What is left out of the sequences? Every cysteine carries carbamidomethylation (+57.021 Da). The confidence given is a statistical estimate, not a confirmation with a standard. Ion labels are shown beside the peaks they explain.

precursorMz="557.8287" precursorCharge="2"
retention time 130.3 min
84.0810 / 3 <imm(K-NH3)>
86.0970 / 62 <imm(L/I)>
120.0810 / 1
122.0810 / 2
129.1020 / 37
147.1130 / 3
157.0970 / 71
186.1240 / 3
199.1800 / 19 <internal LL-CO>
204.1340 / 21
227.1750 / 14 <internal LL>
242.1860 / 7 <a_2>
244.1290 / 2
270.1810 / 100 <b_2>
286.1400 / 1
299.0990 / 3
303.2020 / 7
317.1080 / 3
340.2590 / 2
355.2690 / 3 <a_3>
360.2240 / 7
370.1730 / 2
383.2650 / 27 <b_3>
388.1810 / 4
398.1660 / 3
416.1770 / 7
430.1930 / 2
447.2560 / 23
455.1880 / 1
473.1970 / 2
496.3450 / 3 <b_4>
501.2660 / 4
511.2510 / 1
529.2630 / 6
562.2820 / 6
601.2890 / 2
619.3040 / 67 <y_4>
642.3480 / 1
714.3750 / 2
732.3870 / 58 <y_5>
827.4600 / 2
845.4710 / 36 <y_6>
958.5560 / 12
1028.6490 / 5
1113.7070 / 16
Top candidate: (ac)-KVLLRCQR
Estimated probability: 35%
Next best: something unlisted - 65%
Neutral mass: 1113.643 Da

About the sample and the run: The sample was taken from Rattus norvegicus. Protease: trypsin. The mass spectrometer used for acquisition was Q Exactive.